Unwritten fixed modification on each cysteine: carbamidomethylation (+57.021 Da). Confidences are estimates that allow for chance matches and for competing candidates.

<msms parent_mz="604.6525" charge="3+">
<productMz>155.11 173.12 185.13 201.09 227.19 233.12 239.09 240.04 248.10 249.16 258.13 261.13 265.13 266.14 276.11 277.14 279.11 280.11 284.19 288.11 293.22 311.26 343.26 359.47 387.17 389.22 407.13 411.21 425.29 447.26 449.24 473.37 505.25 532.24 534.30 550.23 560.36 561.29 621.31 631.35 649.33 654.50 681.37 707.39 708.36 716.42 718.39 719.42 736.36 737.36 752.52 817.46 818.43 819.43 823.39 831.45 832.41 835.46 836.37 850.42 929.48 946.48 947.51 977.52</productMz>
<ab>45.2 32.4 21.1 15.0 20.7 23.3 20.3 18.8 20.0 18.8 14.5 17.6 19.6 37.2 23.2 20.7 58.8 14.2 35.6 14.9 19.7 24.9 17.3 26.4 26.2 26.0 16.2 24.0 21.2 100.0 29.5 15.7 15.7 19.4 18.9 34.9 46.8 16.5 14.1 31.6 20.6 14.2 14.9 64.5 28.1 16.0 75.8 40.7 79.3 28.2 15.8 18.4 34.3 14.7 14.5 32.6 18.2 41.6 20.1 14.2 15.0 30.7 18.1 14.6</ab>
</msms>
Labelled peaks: [(155.11, "y1"), (284.19, "y2"), (447.26, "y3"), (560.36, "y4"), (707.39, "y5"), (835.46, "y6"), (534.30, "y13+++"), (449.24, "b4"), (550.23, "b5"), (649.33, "b6"), (736.36, "b7"), (425.29, "b8++"), (977.52, "b9"), (817.46, "y6-H2O"), (818.43, "y6-NH3"), (532.24, "b5-H2O"), (718.39, "b7-H2O"), (185.13, "a2"), (621.31, "a6"), (561.29, "y4 iso1"), (708.36, "y5 iso1"), (719.42, "b7-H2O iso1"), (737.36, "b7 iso1"), (819.43, "y6-NH3 iso1"), (836.37, "y6 iso1")]
Peptide candidates:
1) DPVHTVSLQQFIYEK[+8.0142] (0.99)
PTMs: a heavy SILAC label on K15 | Calculated mass: 1810.9345 Da | Error: +0.6 ppm | Intensity explained: 51% | Backbone bonds with an ion: 12 of 14 | Protein's organism: Homo sapiens | Precursor neutral mass: 1810.936 Da | Residues whose order the peaks leave open: D1-P2, V3-H4

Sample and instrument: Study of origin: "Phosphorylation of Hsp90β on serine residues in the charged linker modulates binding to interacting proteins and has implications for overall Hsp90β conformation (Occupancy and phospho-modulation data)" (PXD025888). The sample originates from Homo sapiens. The data come from Orbitrap Fusion. The fragment scans are low resolution (about ±0.5 m/z).